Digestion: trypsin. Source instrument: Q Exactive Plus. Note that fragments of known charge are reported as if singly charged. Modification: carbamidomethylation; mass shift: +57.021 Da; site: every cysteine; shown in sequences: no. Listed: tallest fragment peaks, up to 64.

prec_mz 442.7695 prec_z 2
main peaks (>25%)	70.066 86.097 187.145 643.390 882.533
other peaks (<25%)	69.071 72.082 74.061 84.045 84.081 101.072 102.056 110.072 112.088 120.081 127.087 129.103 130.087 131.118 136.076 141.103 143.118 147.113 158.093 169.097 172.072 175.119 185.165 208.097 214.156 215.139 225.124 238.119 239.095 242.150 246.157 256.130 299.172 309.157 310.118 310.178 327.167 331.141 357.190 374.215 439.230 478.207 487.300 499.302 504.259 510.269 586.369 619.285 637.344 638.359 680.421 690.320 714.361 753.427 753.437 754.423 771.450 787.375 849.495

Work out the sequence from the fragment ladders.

Neutral precursor mass: 883.524 Da, from m/z 442.7695 at charge 2+.

The y-ion series, read from the C-terminus, with a start of 19.018 (water plus a proton):
y1 175.119: +156.101 = R
y2 246.157: +71.038 = A
y3 374.215: +128.058 = Q
y4 487.300: +113.085 = L/I
y5 586.369: +99.069 = V
y6 643.390: +57.021 = G
y7 771.450: +128.060 = Q
From the final y ion to the whole peptide (MH+): 113.08 = L/I

We read the b series from the N-terminus, starting from a proton (1.007):
b2 242.150: +241.143 = tentatively L/I + Q, order unknown
b3 299.172: +57.022 = G

The peptide matched here is IQGVIQAR; its mass is calculated as 883.524 Da. The ladders do not distinguish L from I.

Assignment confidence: 99%
Peaks accounted for:
mz,ion
72.082,Imm-V
84.045,Imm-Q-NH3
86.097,Imm-L/I
101.072,Imm-Q
112.088,Imm-R-NH3
158.093,y1-NH3
175.119,y1
214.156,a2
225.124,b2-NH3
242.150,b2
246.157,y2
299.172,b3
357.190,y3-NH3
374.215,y3
487.300,y4
586.369,y5
643.390,y6
754.423,y7-NH3
771.450,y7